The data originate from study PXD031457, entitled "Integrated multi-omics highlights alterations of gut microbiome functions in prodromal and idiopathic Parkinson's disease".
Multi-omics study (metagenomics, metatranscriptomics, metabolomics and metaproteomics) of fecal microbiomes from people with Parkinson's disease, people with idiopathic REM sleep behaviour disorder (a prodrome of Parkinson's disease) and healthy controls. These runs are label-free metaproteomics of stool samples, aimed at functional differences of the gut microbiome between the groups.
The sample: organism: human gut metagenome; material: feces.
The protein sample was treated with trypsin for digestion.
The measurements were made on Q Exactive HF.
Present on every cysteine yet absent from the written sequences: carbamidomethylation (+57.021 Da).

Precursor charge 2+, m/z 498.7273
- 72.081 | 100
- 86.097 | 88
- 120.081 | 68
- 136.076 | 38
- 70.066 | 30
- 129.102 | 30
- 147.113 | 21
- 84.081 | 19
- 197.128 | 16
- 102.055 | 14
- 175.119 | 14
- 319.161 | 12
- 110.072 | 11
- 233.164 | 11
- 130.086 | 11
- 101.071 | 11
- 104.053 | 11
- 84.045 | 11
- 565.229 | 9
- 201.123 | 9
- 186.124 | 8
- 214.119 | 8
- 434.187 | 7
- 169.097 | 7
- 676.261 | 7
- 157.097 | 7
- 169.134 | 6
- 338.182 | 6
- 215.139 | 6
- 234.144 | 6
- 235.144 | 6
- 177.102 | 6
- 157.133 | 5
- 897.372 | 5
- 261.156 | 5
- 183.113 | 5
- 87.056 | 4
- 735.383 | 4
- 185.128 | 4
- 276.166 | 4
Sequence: VGFQMDGDK (secure, 99%)
PTMs: none; Calculated monoisotopic mass: 995.4382 Da; Cleavages seen: 6 of 8; Neutral mass: 995.440 Da
Assignments: y1+ 147.113, y3+ 319.161, y4+ 434.187, y5+ 565.229, y8+ 897.372, b2+ 157.097, y1-NH3+ 130.086, y6-NH3+ 676.261, a2+ 129.102, immonium V 72.081, immonium Q-NH3 84.045, immonium K-NH3 84.081, immonium Q 101.071, immonium M 104.053, immonium F 120.081